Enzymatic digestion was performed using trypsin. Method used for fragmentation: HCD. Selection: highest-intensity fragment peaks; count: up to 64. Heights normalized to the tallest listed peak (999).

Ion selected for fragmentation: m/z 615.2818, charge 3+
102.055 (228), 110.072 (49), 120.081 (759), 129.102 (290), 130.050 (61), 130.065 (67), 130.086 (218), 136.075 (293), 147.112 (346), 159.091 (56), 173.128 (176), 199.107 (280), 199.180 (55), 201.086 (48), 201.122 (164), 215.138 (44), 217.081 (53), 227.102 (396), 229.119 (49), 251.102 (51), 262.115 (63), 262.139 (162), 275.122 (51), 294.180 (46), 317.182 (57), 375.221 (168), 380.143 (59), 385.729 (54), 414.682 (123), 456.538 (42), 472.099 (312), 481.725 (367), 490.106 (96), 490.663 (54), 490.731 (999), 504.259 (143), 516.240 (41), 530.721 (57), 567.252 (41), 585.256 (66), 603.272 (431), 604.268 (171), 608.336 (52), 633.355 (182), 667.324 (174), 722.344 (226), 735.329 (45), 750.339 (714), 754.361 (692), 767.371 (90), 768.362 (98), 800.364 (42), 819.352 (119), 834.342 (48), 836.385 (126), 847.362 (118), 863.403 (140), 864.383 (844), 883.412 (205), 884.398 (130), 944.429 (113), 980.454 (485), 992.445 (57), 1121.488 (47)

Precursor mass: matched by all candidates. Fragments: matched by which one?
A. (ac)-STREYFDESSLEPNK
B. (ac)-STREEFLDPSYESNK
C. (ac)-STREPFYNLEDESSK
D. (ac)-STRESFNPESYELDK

Answer: D
Counting the matched b and y ions gives 3 for A, 3 for B, 3 for C and 13 for D.

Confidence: very strong, 99%
Peaks accounted for: 102.055 a1, 120.081 immonium F, 129.102 y1-H2O, 130.050 b1, 130.086 y1-NH3, 136.075 immonium Y, 147.112 y1, 199.107 PE-CO internal, 201.122 LD-CO internal, 217.081 ES internal, 227.102 PE internal, 229.119 LD internal, 251.102 SY internal, 262.115 FN internal, 262.139 y2, 375.221 y3, 380.143 ESY internal, 481.725 y8-H2O++, 490.731 y8++, 504.259 y4, 516.240 b4, 585.256 b5-H2O, 603.272 b5, 667.324 y5, 722.344 a6, 750.339 b6, 754.361 y6, 836.385 a7, 847.362 b7-NH3, 864.383 b7, 980.454 y8